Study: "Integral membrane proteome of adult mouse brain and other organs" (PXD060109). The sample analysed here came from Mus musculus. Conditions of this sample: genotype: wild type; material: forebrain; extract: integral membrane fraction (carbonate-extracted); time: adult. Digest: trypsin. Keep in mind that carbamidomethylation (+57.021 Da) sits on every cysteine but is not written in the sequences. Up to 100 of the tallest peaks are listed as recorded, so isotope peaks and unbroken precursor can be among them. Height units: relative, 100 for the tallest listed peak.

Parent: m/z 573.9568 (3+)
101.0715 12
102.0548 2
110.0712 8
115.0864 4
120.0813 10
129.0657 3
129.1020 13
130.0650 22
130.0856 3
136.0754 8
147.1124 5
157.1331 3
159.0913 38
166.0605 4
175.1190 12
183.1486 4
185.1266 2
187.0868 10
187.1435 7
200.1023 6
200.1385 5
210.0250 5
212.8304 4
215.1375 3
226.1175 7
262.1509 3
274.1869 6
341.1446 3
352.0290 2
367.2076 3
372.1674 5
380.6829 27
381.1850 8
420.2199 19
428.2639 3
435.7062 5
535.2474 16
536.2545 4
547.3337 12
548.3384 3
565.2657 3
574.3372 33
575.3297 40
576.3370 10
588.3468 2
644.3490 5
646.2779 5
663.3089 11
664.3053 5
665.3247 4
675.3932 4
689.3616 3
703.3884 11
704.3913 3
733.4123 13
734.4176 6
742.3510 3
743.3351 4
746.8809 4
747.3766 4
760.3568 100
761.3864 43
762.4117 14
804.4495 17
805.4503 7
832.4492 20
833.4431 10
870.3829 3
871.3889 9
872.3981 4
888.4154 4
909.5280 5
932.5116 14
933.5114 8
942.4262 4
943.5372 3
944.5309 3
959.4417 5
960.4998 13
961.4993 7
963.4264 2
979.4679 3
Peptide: RLASFWAQPQDASSR, secure
Modifications: none; Molecular formula: C75H114N24O23; Precursor error: -0.2 ppm; Matched intensity: 52%; Bond coverage: 8 of 14; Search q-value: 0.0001; Protein: Acylglycerol kinase, mitochondrial (Agk, Q9ESW4); Position in protein: 281-295; Taxon: Mus musculus; Observed mass: 1718.849 Da; Residues whose order the peaks leave open: R1-S4, F5-A7, A12-S13
Fragment matches: 101.0715 -> imm. Q | 120.0813 -> imm. F | 157.1331 -> int. LA-CO | 159.0913 -> imm. W | 175.1190 -> y1 | 185.1266 -> int. LA | 200.1023 -> int. AQ | 226.1175 -> int. QP | 262.1509 -> y2 | 341.1446 -> int. PQD | 372.1674 -> y7-NH3++ | 380.6829 -> y7++ | 381.1850 -> y7++ iso1 | 420.2199 -> y4 | 428.2639 -> b4 | 435.7062 -> y8-H2O++ | 535.2474 -> y5 | 536.2545 -> y5 iso1 | 646.2779 -> y6-NH3 | 663.3089 -> y6 | 742.3510 -> y7-H2O | 743.3351 -> y7-NH3 | 760.3568 -> y7 | 804.4495 -> a7 | 805.4503 -> a7 iso1 | 832.4492 -> b7 | 871.3889 -> y8-NH3 | 872.3981 -> y8-NH3 iso1 | 888.4154 -> y8 | 932.5116 -> a8 | 933.5114 -> a8 iso1 | 942.4262 -> y9-NH3 | 960.4998 -> b8 | 961.4993 -> b8 iso1